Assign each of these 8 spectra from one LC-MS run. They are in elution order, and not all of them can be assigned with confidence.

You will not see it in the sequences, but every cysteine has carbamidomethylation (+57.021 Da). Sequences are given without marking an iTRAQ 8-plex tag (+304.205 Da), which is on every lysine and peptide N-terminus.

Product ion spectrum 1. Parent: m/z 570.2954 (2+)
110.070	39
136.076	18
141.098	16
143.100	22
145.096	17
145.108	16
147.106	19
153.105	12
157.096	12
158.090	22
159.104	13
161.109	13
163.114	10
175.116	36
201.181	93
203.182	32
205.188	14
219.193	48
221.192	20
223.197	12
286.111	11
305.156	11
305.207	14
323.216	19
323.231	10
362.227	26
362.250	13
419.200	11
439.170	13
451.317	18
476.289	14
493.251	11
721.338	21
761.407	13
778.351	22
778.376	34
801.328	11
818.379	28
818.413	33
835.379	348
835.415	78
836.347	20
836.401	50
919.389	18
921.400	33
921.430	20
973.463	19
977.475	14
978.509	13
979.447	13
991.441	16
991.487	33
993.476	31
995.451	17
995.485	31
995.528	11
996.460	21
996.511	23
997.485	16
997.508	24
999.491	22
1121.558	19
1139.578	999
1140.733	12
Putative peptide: GGGGGGGGGFR
ID confidence: probable, 90%
Molecular formula: C40[13C]7H74N17[15N]O15
Error: -2.1 ppm
Peaks accounted for: y1 (175.116), y5 (493.251), y9 (721.338), y10 (778.351), b1 (362.227), b9 (818.413), y1-NH3 (158.090), y2-NH3 (305.156), y4-NH3 (419.200), precursor (1139.578)

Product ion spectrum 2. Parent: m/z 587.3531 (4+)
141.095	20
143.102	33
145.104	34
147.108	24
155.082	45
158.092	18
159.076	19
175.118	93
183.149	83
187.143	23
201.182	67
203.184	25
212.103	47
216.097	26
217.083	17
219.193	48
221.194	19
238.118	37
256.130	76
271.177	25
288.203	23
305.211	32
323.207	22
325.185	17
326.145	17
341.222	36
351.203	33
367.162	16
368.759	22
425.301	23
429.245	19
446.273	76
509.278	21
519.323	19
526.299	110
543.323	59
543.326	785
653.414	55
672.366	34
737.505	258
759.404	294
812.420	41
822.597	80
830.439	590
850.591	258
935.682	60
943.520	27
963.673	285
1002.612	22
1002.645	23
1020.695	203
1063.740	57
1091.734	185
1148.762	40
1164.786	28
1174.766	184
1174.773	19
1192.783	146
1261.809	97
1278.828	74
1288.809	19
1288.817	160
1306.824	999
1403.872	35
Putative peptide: KLIGATNPLASEPGTIR
ID confidence: confident, 99%
Molecular formula: C90[13C]14H180N28[15N]2O30
Error: -2.5 ppm
Peaks accounted for: y1 (175.118), y2 (288.203), y4 (446.273), y5 (543.326), y6 (672.366), y7 (759.404), y8 (830.439), y9 (943.520), b1 (737.505), b2 (850.591), b3 (963.673), b4 (1020.695), b5 (1091.734), b6 (1192.783), b7 (1306.824), b8 (1403.872), y1-NH3 (158.092), y2-NH3 (271.177), y4-NH3 (429.245), y5-NH3 (526.299), y8-H2O (812.420), b6-H2O (1174.773), b7-H2O (1288.817), a2 (822.597), a3 (935.682), a5 (1063.740), a6 (1164.786), a7 (1278.828), int(PG) (155.082), int(AS) (159.076), int(NP) (212.103), int(TN) (216.097), int(SE) (217.083), int(PGT-H2O) (238.118), int(PGT) (256.130), int(NPL) (325.185), cleaved tag (305.211)

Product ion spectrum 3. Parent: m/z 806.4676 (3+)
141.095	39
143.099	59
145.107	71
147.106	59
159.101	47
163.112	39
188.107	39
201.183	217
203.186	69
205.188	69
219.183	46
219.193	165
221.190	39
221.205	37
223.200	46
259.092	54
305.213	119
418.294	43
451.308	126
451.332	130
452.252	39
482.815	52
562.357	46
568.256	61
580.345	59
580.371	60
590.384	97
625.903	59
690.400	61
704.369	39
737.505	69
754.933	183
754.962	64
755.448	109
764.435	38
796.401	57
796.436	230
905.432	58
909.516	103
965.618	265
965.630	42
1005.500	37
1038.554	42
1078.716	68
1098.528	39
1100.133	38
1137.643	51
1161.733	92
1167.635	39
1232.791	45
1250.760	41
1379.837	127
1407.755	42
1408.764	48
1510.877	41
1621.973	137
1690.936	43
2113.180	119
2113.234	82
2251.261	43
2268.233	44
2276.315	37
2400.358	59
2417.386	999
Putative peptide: KLDLTAEELSEEK
ID confidence: confident, 99%
Molecular formula: C85[13C]21H181N24[15N]3O35
Error: -0.8 ppm
Peaks accounted for: y2 (580.371), y4 (796.436), y5 (909.516), y6 (1038.554), b1 (737.505), b3 (965.630), b4 (1078.716), b5++ (590.384), b6++ (625.903), b7 (1379.837), b8++ (754.933), b9 (1621.973), y2-H2O (562.357), b5-H2O (1161.733), b6-H2O (1232.791), precursor (2417.386), cleaved tag (305.213)

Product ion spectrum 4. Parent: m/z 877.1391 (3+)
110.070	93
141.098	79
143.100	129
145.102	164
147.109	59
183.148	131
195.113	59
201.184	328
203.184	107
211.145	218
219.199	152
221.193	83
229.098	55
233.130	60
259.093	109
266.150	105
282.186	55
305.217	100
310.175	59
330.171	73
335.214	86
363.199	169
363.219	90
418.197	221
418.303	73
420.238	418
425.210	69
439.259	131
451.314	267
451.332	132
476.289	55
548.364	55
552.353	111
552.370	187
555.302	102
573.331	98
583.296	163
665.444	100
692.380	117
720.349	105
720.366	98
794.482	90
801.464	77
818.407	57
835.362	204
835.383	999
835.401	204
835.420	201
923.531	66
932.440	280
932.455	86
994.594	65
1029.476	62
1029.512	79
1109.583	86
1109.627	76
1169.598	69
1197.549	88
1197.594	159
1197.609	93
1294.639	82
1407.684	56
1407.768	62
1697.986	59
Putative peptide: DYHDPPPAPLIDAEELTK
ID confidence: confident, 99%
Molecular formula: C105[13C]14H185N27[15N]2O37
Error: +2.2 ppm
Peaks accounted for: y1 (451.314), y2 (552.370), y3 (665.444), y4 (794.482), y5 (923.531), y7 (1109.583), y7++ (555.302), y13 (1697.986), b1 (420.238), b2 (583.296), b3 (720.366), b4 (835.383), b4++ (418.197), b5 (932.440), b6 (1029.512), b8 (1197.594), b9 (1294.639), b12++ (818.407), a3 (692.380), int(PL-CO) (183.148), int(PP) (195.113), int(PL) (211.145), int(EE) (259.093), int(PPA) (266.150), int(PPPA) (363.199), int(PPAPL) (476.289), imm. H (110.070)

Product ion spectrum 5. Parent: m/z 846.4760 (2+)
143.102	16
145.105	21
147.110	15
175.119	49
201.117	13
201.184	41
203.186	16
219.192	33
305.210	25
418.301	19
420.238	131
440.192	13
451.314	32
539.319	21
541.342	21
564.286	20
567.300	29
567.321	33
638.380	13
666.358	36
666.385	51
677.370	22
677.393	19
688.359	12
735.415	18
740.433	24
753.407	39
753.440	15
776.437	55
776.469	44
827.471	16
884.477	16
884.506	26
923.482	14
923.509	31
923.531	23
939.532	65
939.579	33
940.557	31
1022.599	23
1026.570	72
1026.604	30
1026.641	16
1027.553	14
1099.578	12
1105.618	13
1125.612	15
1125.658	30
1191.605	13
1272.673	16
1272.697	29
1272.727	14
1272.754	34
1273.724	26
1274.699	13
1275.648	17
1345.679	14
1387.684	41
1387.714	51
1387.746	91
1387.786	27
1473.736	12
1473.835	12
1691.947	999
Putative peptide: DFVSPPNMIVIR
ID confidence: probable, 90%
Molecular formula: C70[13C]7H126N19[15N]O20S
Error: -0.5 ppm
Peaks accounted for: y1 (175.119), y8 (939.532), y9 (1026.570), y10 (1125.658), y11 (1272.727), b1 (420.238), b2 (567.300), b3 (666.385), b4 (753.407), b10-NH3 (1387.714), a2 (539.319), a3 (638.380), precursor (1691.947), int(PPNM) (440.192), cleaved tag (305.210)

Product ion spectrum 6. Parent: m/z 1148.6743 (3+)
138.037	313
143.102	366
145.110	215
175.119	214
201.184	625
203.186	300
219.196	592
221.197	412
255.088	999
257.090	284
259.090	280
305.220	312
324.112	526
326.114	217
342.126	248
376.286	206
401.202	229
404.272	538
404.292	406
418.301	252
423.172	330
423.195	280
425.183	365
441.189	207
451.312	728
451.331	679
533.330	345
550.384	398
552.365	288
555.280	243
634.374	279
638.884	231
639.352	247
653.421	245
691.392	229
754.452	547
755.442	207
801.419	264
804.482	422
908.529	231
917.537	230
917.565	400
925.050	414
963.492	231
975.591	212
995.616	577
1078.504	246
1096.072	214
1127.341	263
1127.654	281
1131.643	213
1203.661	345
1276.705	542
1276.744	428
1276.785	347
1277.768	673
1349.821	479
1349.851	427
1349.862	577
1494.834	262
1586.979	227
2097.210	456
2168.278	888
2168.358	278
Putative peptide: VETGILKPGM[Oxidation]VVTFAPTGLQTEVK
ID confidence: confident, 98%
Molecular formula: C135[13C]21H263N36[15N]3O44S
Error: +3.9 ppm
Peaks accounted for: y1 (451.312), y2 (550.384), y5 (908.529), y9 (1276.744), y9++ (638.884), y11 (1494.834), b2 (533.330), b3 (634.374), b4 (691.392), b5 (804.482), b6 (917.565), b7 (1349.862), b12++ (925.050), b13++ (975.591), b14 (2097.210), b15 (2168.278), b10-CH4SO (1586.979), b18-NH3++ (1203.661), a1 (376.286), precursor-CH4SO+++ (1127.341), int(ETGI) (401.202)

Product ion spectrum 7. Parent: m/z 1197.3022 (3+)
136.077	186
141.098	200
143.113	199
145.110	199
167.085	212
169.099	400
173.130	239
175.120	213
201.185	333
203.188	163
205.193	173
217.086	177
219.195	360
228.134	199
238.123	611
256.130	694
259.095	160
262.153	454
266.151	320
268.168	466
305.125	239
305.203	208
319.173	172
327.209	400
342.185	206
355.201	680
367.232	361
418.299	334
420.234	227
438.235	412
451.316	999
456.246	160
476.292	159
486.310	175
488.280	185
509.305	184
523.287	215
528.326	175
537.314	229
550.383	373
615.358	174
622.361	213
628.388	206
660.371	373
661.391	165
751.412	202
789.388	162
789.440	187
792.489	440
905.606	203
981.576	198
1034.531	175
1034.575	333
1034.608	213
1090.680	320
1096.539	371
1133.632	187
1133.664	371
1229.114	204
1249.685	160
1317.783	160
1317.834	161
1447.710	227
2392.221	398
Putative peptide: QSLSSLNVPPAPITPDYGGPVVSYADGILDSR
ID confidence: possible, 60%
Peaks accounted for: y1 (175.120), y2 (262.153), y6 (660.371), y10 (1096.539), y24++ (1229.114), b7 (1034.575), b8 (1133.632), b5-H2O (789.440), imm. Y (136.077)

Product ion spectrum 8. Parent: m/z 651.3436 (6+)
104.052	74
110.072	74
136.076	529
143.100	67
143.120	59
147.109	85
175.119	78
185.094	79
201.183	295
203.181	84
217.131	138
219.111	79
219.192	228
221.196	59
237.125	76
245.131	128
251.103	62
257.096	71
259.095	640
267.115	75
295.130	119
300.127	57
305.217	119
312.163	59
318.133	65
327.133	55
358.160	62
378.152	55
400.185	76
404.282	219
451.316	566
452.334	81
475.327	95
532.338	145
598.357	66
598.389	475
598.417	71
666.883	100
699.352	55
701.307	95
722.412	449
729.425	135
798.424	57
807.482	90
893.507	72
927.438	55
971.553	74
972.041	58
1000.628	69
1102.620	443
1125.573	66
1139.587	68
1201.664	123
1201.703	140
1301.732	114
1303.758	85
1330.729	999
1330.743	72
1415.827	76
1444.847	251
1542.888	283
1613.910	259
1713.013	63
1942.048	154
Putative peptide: VALQRDDVELVAVNDPFITTDYMTYMFK
ID confidence: probable, 90%
Molecular formula: C163[13C]14H276N40[15N]2O52S2
Error: +2.1 ppm
Peaks accounted for: y1 (451.316), y2 (598.389), y3 (729.425), b1 (404.282), b2 (475.327), b7 (1102.620), b8 (1201.703), b9 (1330.729), b10++ (722.412), b11 (1542.888), b12 (1613.910), b13 (1713.013), b15 (1942.048), int(PF) (245.131), int(TTD) (318.133), int(NDP) (327.133), int(AVND) (400.185), imm. M (104.052), imm. Y (136.076)

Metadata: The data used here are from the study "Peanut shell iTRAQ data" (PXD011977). Organism: Arachis hypogaea. Conditions of this sample: run type: fraction series; material: shell; extract: high-pH reversed-phase peptide fraction; itraq channels: mixed treatment conditions. Proteins were digested with trypsin. The mass spectrometer used for acquisition was TripleTOF 5600.